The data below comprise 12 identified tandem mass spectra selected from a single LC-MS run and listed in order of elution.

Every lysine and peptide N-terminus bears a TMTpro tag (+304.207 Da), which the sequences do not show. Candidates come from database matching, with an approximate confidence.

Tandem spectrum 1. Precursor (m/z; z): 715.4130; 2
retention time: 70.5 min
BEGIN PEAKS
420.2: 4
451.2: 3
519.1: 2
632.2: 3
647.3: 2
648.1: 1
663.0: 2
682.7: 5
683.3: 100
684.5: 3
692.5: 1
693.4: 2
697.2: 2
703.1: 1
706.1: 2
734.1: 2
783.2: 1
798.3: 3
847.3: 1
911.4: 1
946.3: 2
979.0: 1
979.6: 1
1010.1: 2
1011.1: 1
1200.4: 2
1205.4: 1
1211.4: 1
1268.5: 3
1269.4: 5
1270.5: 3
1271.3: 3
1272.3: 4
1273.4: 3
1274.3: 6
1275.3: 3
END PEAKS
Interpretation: DVIAM[Oxidation]EK, highly likely
Chemical formula: C50[13C]14H110N10[15N]4O19S
Bond coverage: 4 of 6
Order taken from the database: A4-E6
Identified fragments: 420.2 b1, 798.3 y4, 632.2 b3, 451.2 y1, 519.1 b2

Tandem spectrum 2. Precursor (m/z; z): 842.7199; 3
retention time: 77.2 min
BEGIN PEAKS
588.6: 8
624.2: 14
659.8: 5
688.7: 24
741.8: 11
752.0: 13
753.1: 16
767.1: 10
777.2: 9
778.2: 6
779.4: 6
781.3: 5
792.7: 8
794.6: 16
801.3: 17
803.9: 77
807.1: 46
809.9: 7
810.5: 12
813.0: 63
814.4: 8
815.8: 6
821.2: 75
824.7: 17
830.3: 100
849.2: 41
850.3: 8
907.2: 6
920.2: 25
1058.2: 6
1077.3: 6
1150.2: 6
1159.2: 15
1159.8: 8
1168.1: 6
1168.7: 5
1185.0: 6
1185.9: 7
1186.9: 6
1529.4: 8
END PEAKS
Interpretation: QGEEEAEVAEETAPETETTTA, highly likely
Chemical formula: C97[13C]7H165N23[15N]2O47
Bond coverage: 9 of 20
Order taken from the database: Q1-E7, E15-T19, T20-A21
Identified fragments: 830.3 b13-H2O²⁺, 803.9 b12²⁺, 849.2 y8, 920.2 y9, 688.7 b10²⁺, 753.1 b11²⁺, 794.6 b12-H2O²⁺, 624.2 b9²⁺, 752.0 y7, 588.6 b8²⁺, 850.3 y8+i, 1150.2 y11, 1077.3 b7, 1058.2 b17-H2O²⁺, 1168.7 b19²⁺

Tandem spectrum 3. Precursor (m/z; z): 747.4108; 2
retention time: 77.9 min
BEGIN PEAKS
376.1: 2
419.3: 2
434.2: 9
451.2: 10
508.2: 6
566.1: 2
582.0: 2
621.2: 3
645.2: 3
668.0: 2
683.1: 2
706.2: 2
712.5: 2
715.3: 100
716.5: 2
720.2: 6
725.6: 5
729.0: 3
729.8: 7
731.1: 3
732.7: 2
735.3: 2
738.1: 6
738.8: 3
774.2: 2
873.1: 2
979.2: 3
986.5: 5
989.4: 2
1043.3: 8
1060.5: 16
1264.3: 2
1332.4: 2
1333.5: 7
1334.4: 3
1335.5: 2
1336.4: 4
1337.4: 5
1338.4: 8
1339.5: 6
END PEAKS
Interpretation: AEYM[Oxidation]LDK, highly likely
Chemical formula: C54[13C]14H110N10[15N]4O20S
Bond coverage: 2 of 6
Order taken from the database: E2-D6
Identified fragments: 451.2 y1, 434.2 y1-NH3, 376.1 b1

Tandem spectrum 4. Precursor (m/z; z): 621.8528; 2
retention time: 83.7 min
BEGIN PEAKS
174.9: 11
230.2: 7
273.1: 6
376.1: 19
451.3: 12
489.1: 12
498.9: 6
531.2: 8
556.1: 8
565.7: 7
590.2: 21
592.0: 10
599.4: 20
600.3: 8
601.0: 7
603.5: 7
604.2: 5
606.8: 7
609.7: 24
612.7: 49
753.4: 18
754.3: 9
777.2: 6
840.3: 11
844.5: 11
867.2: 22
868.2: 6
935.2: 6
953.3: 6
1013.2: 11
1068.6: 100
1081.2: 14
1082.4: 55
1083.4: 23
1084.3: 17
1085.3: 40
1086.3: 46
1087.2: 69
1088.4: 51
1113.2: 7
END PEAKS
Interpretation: ALTYSLDR, almost certain
Chemical formula: C49[13C]7H92N12[15N]2O17
Bond coverage: 7 of 7
Order taken from the database: none
Identified fragments: 1068.6 b7, 612.7 prec-H2O²⁺, 867.2 y7, 590.2 b3, 376.1 b1, 753.4 b4, 489.1 b2, 174.9 y1, 840.3 b5, 935.2 b6-H2O, 273.1 y2-NH3, 868.2 y7+i, 953.3 b6

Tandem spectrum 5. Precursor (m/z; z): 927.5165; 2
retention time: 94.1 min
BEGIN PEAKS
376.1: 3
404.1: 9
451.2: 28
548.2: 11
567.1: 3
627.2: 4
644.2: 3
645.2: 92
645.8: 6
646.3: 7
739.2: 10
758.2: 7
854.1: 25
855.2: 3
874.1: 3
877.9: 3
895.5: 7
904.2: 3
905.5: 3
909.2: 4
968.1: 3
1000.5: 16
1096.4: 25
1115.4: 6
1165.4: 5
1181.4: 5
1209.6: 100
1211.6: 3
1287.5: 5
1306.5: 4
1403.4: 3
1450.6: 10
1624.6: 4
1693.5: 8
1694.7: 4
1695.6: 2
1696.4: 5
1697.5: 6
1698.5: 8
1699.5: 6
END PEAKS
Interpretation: VYGDDGGQLPPK, almost certain
Chemical formula: C71[13C]14H134N16[15N]4O25
Bond coverage: 8 of 11
Order taken from the database: G3-D4, G6-Q8
Identified fragments: 1209.6 b9, 645.2 y3, 451.2 y1, 854.1 b5, 1096.4 b8, 1000.5 y7, 548.2 y2, 739.2 b4, 1450.6 y11, 404.1 b1, 758.2 y4, 1115.4 y8, 1181.4 a9, 1287.5 y10, 1306.5 b10, 627.2 y3-H2O, 644.2 y10²⁺, 567.1 b2, 376.1 a1, 855.2 b5+i, 1403.4 b11

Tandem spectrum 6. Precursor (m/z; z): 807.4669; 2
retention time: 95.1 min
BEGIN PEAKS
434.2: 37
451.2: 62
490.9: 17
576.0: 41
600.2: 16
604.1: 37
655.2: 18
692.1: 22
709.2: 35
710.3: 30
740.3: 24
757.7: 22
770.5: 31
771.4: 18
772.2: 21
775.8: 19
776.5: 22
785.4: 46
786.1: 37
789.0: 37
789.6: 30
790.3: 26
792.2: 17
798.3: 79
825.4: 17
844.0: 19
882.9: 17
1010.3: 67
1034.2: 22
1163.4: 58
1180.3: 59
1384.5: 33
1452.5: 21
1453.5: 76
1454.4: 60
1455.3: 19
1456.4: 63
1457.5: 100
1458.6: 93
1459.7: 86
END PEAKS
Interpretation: EGLSLTEEK, highly likely
Chemical formula: C58[13C]14H122N12[15N]4O24
Bond coverage: 6 of 8
Order taken from the database: S4-T6
Identified fragments: 798.3 prec-H2O²⁺, 1010.3 y6, 451.2 y1, 1180.3 y8, 1163.4 b8, 576.0 a3, 604.1 b3, 434.2 b1, 709.2 y3, 692.1 y3-NH3, 1034.2 b7, 490.9 b2, 792.2 y4-H2O

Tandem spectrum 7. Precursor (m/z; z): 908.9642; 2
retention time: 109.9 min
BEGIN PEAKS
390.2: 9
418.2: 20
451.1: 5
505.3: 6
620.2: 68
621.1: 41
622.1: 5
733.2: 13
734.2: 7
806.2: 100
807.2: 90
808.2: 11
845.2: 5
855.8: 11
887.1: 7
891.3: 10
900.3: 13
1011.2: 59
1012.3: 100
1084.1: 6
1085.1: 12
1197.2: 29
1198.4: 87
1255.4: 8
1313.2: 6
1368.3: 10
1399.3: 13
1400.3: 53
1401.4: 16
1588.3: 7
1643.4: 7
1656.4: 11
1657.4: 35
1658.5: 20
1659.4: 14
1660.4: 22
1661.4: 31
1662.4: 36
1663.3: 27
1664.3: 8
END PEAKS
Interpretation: ISDIYDGEGITSSR, highly likely
Chemical formula: C71[13C]7H126N18[15N]2O29
Bond coverage: 4 of 13
Order taken from the database: D3-I4, Y5-D6, G7-R14
Identified fragments: 806.2 y8, 620.2 y6 or b3, 1011.2 b6, 1197.2 y11 or b8, 418.2 b1, 733.2 b4, 1399.3 y13, 390.2 a1, 734.2 b4+i, 505.3 b2, 1084.1 y10

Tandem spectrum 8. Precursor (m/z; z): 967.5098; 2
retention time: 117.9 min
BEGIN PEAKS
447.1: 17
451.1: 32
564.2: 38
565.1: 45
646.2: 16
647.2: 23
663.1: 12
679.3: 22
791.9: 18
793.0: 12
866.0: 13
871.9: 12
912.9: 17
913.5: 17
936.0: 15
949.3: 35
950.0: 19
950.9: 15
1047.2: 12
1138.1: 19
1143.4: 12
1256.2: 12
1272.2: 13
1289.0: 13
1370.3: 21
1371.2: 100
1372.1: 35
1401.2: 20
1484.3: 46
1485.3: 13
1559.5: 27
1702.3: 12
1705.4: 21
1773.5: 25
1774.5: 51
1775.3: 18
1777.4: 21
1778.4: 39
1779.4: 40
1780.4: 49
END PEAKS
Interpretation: AASEEYNWDLK, highly likely
Chemical formula: C75[13C]14H134N16[15N]4O27
Bond coverage: 5 of 10
Order taken from the database: A1-A2, S3-E4, E5-W8
Identified fragments: 564.2 y2, 451.1 y1, 679.3 y3, 1370.3 b9, 447.1 b2, 663.1 b4

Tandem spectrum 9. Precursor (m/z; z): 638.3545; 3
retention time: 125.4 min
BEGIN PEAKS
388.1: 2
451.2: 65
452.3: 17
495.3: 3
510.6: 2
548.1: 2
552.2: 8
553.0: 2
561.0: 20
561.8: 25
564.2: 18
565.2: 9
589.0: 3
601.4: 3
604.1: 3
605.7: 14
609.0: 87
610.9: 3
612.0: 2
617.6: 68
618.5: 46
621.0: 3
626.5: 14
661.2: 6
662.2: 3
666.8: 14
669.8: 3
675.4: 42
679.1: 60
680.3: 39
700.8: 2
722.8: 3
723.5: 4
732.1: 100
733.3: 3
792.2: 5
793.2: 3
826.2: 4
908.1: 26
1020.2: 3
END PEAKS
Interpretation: M[Oxidation]IDPENTIDLK, almost certain
Chemical formula: C71[13C]14H143N15[15N]4O27S
Bond coverage: 5 of 10
Order taken from the database: M1-N6
Identified fragments: 732.1 b10²⁺, 609.0 b8-H2O²⁺, 617.6 b8²⁺ or y8²⁺, 451.2 y1, 679.1 y3, 561.0 b7²⁺, 564.2 y2, 552.2 b7-H2O²⁺, 1020.2 b6

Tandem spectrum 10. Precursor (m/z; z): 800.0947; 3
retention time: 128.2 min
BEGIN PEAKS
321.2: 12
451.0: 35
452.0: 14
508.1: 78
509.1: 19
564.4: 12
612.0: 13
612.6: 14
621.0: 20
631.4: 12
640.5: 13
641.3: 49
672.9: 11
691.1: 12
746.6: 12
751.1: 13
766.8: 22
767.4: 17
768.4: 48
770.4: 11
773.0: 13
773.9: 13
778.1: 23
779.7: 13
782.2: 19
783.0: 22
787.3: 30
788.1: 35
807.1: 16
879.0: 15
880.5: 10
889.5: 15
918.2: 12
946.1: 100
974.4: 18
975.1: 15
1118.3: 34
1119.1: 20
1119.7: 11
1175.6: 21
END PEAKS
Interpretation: SADILNEAGPM[Oxidation]TAGELGK, almost certain
Chemical formula: C90[13C]14H174N22[15N]4O35S
Bond coverage: 8 of 17
Order taken from the database: S1-I4, L5-N6, E7-A8, P10-A13, G14-E15
Identified fragments: 946.1 b16²⁺, 508.1 y2, 641.3 y10²⁺, 451.0 y1, 1118.3 b8, 621.0 y3, 1119.1 b8+i, 509.1 y2+i, 974.4 b17²⁺, 807.1 y5, 889.5 b15²⁺, 452.0 y1+i, 612.6 y9²⁺, 918.2 b6, 691.1 b4

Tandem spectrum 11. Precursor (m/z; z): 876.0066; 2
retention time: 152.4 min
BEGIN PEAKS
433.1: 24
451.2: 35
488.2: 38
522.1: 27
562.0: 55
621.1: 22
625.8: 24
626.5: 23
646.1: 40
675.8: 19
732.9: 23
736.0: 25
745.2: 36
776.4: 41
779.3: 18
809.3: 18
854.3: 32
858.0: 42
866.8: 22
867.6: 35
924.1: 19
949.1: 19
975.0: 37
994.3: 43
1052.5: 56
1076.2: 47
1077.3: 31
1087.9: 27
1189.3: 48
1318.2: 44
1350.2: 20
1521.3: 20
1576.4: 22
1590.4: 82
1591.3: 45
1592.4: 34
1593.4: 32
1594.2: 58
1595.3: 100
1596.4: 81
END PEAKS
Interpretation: QELGNEYIVILR, highly likely
Chemical formula: C73[13C]7H132N18[15N]2O23
Bond coverage: 4 of 11
Order taken from the database: G4-E6, Y7-R12
Identified fragments: 562.0 b2, 1189.3 y10, 1076.2 y9, 1318.2 y11, 776.4 y6, 975.0 b6, 867.6 prec-NH3²⁺, 1077.3 y9+i, 433.1 b1, 866.8 prec-H2O²⁺

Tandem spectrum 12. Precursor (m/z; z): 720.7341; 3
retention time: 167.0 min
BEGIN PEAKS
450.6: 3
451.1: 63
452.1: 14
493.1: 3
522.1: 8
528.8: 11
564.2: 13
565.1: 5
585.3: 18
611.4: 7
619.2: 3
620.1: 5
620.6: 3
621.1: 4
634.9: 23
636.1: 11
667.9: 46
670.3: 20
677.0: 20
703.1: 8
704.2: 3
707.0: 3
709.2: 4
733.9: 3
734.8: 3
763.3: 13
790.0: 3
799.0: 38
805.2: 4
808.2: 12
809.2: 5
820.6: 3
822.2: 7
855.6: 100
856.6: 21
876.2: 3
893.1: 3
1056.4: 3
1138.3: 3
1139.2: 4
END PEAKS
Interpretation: YLEGEEITIDELK, highly likely
Chemical formula: C85[13C]14H160N16[15N]4O32
Bond coverage: 5 of 12
Order taken from the database: Y1-I7, D10-E11
Identified fragments: 855.6 b12²⁺, 451.1 y1, 667.9 b9-H2O²⁺, 799.0 b11²⁺, 677.0 b9²⁺, 452.1 y1+i, 564.2 y2, 808.2 y4, 809.2 y4+i, 620.1 b8²⁺, 565.1 y2+i, 1138.3 b7

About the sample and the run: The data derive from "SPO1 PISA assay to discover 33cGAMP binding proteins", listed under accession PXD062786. The sample was sourced from Bacillus phage SPO1. Experimental condition: material: phage-infected cell lysate; extract: soluble protein after heat treatment (PISA); multiplexed conditions: buffer control, 3′3′-cGAMP 200 µM, 3′3′-cGG 200 µM; heat gradient 48–58 °C. Proteins were cut into peptides with trypsin. Setup: Orbitrap Eclipse, CID. Fragment tolerance: 0.5 m/z.